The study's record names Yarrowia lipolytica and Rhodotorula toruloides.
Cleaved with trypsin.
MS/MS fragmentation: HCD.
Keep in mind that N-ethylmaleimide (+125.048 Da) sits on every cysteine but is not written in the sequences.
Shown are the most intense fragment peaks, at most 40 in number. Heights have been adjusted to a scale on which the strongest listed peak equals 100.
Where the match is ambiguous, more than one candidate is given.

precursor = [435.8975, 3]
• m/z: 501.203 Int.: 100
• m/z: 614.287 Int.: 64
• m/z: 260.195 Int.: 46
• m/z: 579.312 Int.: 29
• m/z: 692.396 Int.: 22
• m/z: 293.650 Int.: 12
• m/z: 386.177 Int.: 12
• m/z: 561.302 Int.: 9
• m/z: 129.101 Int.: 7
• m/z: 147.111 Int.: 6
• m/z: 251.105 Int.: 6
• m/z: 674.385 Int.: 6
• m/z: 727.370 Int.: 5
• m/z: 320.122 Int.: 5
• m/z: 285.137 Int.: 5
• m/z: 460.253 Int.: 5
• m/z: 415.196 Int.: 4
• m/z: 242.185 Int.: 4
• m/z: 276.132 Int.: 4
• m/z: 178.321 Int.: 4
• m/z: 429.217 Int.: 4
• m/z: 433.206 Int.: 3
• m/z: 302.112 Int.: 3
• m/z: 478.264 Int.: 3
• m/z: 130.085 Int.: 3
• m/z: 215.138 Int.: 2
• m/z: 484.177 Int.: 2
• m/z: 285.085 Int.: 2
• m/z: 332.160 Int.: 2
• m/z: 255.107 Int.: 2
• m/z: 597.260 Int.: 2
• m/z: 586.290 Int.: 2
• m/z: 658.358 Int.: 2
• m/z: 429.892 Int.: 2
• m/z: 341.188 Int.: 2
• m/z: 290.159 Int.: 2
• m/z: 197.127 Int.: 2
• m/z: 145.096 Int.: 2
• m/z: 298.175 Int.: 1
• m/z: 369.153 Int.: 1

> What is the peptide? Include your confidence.
DRNDLITW[Dioxidation]LK (high)

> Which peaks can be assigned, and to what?
ion	m/z
y1	147.111
y2	260.195
y3	478.264
y4	579.312
y4 2+	290.159
y5	692.396
b3	386.177
b4	501.203
b4 2+	251.105
b5	614.287
b6	727.370
y1-H2O	129.101
y1-NH3	130.085
y2-H2O	242.185
y3-H2O	460.253
y4-H2O	561.302
y5-H2O	674.385
b2-NH3	255.107
b3-NH3	369.153
b4-NH3	484.177
b5-NH3	597.260
a5	586.290
p-H2O 3+	429.892
int. IT-H2O	197.127
int. IT	215.138
int. TW[Dioxidation]-H2O	302.112
int. TW[Dioxidation]	320.122
int. W[Dioxidation]L	332.160
int. ITW[Dioxidation]-H2O	415.196
int. ITW[Dioxidation]	433.206

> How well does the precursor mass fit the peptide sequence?
Error -1.4 ppm vs. calculated m/z 435.8981.

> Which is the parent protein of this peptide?
Decapping nuclease (Rt10032_c06g2885, A0A511KES1, Rhodotorula toruloides), residues 580 to 589; it is shared, with other genes numbering 2.